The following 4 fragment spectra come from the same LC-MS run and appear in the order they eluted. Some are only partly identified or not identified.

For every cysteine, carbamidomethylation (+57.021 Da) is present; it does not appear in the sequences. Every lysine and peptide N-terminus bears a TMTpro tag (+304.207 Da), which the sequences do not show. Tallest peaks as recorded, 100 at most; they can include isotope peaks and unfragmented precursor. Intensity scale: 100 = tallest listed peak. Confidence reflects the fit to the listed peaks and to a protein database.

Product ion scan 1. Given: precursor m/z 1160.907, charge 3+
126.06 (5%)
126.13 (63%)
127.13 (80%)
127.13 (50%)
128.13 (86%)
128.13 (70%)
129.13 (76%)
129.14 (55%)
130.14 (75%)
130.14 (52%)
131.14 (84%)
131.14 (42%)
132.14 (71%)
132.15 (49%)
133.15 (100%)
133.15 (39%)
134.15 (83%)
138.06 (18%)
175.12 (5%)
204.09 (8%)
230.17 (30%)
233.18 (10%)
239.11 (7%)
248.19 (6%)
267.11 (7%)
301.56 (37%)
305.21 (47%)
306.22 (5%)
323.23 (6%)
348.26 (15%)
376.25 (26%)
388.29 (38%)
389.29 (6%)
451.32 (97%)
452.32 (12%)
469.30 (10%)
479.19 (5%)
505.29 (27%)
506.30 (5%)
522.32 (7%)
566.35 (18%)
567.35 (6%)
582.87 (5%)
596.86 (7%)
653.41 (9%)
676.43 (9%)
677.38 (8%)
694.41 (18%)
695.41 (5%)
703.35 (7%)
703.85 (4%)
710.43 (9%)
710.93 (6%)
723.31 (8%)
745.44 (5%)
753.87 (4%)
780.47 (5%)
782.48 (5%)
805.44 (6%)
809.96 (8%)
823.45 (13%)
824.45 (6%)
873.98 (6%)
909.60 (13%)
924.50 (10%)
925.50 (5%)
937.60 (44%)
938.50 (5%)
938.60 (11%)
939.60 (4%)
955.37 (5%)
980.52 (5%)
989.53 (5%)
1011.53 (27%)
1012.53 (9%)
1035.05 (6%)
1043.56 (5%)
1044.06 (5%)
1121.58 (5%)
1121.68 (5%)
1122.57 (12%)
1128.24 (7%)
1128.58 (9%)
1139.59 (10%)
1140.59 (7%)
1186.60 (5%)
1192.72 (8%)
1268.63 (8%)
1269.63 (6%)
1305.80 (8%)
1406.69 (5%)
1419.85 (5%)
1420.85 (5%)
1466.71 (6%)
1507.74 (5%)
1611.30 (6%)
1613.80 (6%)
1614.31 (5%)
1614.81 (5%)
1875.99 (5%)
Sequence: AEKPSALNS[Phospho]EEETHEQSTEQDK selected as M+1
Confidence: 99%
Fragment ions:
mz,ion
451.32,y1
566.35,y2
694.41,y3
823.45,y4
924.50,y5
1011.53,y6
1139.59,y7
1268.63,y8
703.35,y9²⁺
753.87,y10²⁺
376.25,b1
505.29,b2
937.60,b3
469.30,b3²⁺
1121.68,b5
1192.72,b6
596.86,b6²⁺
1305.80,b7
653.41,b7²⁺
1419.85,b8
710.43,b8²⁺
677.38,y3-NH3
805.44,y4-H2O
1121.58,y7-H2O
1122.57,y7-NH3
873.98,b11-H3PO4²⁺
1875.99,b12-H3PO4
938.50,b12-H3PO4²⁺
348.26,a1
909.60,a3
239.11,int TH
267.11,int HE
305.21,intact tag
126.13,reporter ion
127.13,reporter ion
127.13,reporter ion
128.13,reporter ion
128.13,reporter ion
129.13,reporter ion
129.14,reporter ion
130.14,reporter ion
130.14,reporter ion
131.14,reporter ion
131.14,reporter ion
132.14,reporter ion
132.15,reporter ion
133.15,reporter ion
133.15,reporter ion
134.15,reporter ion
306.22,intact tag isotope
452.32,y1 isotope
506.30,b2 isotope
567.35,y2 isotope
695.41,y3 isotope
703.85,y9²⁺ isotope
710.93,b8²⁺ isotope
824.45,y4 isotope
925.50,y5 isotope
938.60,b3 isotope
939.60,b3 2nd isotope
1012.53,y6 isotope
1140.59,y7 isotope
1269.63,y8 isotope
1420.85,b8 isotope

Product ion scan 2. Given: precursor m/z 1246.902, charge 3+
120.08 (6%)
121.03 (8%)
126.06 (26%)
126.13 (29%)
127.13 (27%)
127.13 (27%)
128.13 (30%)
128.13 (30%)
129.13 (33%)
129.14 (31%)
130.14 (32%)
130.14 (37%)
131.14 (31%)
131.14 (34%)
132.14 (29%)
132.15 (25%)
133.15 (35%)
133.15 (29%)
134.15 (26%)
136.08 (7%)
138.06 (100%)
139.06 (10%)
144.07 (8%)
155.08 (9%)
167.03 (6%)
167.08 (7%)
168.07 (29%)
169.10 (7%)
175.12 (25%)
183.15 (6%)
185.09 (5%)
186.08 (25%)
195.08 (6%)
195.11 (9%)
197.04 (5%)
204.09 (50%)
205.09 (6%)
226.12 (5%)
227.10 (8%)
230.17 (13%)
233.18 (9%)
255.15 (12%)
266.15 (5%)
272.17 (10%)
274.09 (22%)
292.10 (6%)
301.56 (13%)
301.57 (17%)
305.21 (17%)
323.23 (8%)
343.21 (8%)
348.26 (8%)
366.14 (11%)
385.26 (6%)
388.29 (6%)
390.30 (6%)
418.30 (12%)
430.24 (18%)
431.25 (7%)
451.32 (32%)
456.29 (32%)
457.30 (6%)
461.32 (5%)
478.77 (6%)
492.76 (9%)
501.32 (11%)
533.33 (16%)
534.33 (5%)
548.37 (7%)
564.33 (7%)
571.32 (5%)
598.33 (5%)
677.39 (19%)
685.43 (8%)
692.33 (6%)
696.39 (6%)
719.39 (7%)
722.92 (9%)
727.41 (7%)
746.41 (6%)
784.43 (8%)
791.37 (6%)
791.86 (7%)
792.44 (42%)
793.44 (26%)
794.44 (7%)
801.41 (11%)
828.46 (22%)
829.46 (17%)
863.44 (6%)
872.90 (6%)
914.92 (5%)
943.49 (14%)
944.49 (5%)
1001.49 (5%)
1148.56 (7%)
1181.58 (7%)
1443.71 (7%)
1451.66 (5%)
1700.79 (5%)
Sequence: LDGET[Phospho]ASDSESRAET[Phospho]APLPTSVDDTPEVLNR selected as M+2
Confidence: 15%
Runners-up: LDGET[Phospho]ASDS[Phospho]ESRAETAPLPTSVDDTPEVLNR selected as M+2 (prob. 15%); LDGET[Phospho]AS[Phospho]DSESRAETAPLPTSVDDTPEVLNR selected as M+2 (prob. 10%); LDGET[Phospho]ASDSES[Phospho]RAETAPLPTSVDDTPEVLNR selected as M+2 (prob. 10%)
Fragment ions (top candidate):
mz,ion
175.12,y1
501.32,y4
727.41,y6
828.46,y7
943.49,y8
418.30,b1
533.33,b2
719.39,b4
390.30,a1
305.21,intact tag
126.13,reporter ion
127.13,reporter ion
127.13,reporter ion
128.13,reporter ion
128.13,reporter ion
129.13,reporter ion
129.14,reporter ion
130.14,reporter ion
130.14,reporter ion
131.14,reporter ion
131.14,reporter ion
132.14,reporter ion
132.15,reporter ion
133.15,reporter ion
133.15,reporter ion
134.15,reporter ion
534.33,b2 isotope
829.46,y7 isotope
944.49,y8 isotope

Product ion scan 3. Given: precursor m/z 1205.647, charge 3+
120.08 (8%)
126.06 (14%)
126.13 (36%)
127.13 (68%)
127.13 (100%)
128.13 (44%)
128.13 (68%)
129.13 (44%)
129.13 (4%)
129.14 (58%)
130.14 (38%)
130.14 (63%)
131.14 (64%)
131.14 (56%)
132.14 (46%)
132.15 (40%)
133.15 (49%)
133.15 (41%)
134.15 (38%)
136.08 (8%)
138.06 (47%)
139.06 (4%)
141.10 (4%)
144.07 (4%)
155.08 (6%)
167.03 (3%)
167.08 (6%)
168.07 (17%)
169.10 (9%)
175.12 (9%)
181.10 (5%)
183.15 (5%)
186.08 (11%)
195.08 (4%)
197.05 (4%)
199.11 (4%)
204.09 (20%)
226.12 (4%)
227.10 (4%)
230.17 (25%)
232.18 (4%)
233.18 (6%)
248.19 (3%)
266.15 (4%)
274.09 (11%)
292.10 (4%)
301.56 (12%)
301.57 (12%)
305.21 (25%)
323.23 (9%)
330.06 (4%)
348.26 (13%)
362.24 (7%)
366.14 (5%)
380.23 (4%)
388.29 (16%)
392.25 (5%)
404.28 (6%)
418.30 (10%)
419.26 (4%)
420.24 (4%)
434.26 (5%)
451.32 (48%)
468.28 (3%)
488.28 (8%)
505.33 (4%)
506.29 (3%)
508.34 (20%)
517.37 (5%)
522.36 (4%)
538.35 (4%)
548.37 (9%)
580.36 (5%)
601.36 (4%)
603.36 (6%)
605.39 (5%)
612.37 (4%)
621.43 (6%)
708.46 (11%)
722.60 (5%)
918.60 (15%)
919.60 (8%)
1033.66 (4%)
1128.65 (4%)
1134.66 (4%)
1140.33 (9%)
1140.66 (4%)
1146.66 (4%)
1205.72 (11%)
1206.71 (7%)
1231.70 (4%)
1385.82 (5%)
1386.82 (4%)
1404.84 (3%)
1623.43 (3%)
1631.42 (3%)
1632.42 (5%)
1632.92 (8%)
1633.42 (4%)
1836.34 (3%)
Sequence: GGS[Phospho]LKGDIGGLTSALDNQRS[Phospho]PLSLGK selected as M+1
Confidence: 75%
Runners-up: GGSLKGDIGGLTS[Phospho]ALDNQRS[Phospho]PLSLGK selected as M+1 (prob. 5%)
Fragment ions (top candidate):
mz,ion
451.32,y1
508.34,y2
621.43,y3
708.46,y4
918.60,y6
362.24,b1
419.26,b2
1385.82,y10-H3PO4
488.28,b3-H3PO4
601.36,b4-H3PO4
1033.66,b5-H3PO4
603.36,b7-H3PO4²⁺
305.21,intact tag
126.13,reporter ion
127.13,reporter ion
127.13,reporter ion
128.13,reporter ion
128.13,reporter ion
129.13,reporter ion
129.13,reporter ion
129.14,reporter ion
130.14,reporter ion
130.14,reporter ion
131.14,reporter ion
131.14,reporter ion
132.14,reporter ion
132.15,reporter ion
133.15,reporter ion
133.15,reporter ion
134.15,reporter ion
919.60,y6 isotope
1386.82,y10-H3PO4 isotope

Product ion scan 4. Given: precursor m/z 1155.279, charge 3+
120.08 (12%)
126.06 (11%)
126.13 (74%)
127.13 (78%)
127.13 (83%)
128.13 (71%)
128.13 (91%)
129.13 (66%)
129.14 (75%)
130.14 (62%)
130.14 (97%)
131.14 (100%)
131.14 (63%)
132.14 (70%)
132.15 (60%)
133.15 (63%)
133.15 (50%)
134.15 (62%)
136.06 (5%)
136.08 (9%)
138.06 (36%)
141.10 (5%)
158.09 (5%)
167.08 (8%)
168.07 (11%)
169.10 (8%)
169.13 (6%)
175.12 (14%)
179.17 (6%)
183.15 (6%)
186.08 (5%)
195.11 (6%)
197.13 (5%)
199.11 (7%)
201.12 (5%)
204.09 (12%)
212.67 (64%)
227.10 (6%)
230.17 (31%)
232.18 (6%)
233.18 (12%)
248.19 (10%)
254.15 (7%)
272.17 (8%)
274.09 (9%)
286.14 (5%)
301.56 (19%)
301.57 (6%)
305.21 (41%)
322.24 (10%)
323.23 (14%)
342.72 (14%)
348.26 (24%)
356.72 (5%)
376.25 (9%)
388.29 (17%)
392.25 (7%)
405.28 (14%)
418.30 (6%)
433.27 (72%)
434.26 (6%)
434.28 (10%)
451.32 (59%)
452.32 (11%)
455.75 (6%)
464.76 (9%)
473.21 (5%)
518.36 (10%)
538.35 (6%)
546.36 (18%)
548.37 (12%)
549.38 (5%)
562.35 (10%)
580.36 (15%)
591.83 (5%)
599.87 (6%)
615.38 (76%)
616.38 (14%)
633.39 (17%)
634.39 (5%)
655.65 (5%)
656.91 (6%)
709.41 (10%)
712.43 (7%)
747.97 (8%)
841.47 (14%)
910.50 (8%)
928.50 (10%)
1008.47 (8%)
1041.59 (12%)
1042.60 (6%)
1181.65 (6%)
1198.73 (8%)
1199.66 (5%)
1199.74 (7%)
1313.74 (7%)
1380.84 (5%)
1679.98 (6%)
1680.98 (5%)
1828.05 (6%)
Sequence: QLS[Phospho]PESLGTLQFGELS[Phospho]LGKEEK selected as M+1
Confidence: 90%
Runners-up: QLSPES[Phospho]LGTLQFGELS[Phospho]LGKEEK selected as M+1 (prob. 5%)
Fragment ions (top candidate):
mz,ion
451.32,y1
580.36,y2
709.41,y3
1198.73,y5
599.87,y5²⁺
433.27,b1
546.36,b2
562.35,y2-H2O
1380.84,y7-H3PO4
1679.98,y10-H3PO4
615.38,b3-H3PO4
712.43,b4-H3PO4
841.47,b5-H3PO4
928.50,b6-H3PO4
1008.47,b6-H2O
1041.59,b7-H3PO4
1199.66,b9-H3PO4
405.28,a1
518.36,a2
120.08,imm F
305.21,intact tag
126.13,reporter ion
127.13,reporter ion
127.13,reporter ion
128.13,reporter ion
128.13,reporter ion
129.13,reporter ion
129.14,reporter ion
130.14,reporter ion
130.14,reporter ion
131.14,reporter ion
131.14,reporter ion
132.14,reporter ion
132.15,reporter ion
133.15,reporter ion
133.15,reporter ion
134.15,reporter ion
434.28,b1 isotope
452.32,y1 isotope
616.38,b3-H3PO4 isotope
1042.60,b7-H3PO4 isotope
1199.74,y5 isotope
1680.98,y10-H3PO4 isotope

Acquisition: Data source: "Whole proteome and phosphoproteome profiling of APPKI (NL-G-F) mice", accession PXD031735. Organism(s): Mus musculus. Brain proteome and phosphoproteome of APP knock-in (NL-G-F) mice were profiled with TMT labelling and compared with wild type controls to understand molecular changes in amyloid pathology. Conditions of this sample: material: brain. Digestion enzyme: trypsin. MS/MS on Q Exactive HF, fragmentation by HCD.